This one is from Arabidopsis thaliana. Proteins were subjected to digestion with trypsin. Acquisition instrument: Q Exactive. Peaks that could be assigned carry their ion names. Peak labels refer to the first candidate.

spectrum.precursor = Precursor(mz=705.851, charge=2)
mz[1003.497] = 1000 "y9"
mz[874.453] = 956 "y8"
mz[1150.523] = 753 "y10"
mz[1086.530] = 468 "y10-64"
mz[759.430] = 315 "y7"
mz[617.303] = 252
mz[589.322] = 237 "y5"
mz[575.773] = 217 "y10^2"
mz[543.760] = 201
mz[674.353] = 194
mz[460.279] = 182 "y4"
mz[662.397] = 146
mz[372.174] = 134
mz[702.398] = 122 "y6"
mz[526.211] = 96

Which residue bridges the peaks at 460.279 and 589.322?
The distance between the peaks is 129.043, which fits the residue mass of glutamate (E), 129.043.

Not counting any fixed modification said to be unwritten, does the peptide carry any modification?
The answer is yes: oxidation on M3 and deamidation on N5.

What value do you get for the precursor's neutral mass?
Result 1409.687 Da; calc: (m/z − 1.00728) × 2.

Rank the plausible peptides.
LFM(+15.99)EN(+0.98)GIEELAK
P(correct): 0.99

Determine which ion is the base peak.
m/z 1003.497 is y9: the last 9 residues (ENGIEELAK), charge 1+.

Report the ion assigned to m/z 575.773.
At m/z 575.773: y10^2, corresponding to the last 10 residues (MENGIEELAK), charge 2+.

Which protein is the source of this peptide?
Ferredoxin--nitrite reductase, chloroplastic (NIR1, Q39161), residues 82 to 93; it is shared, with other genes numbering 3.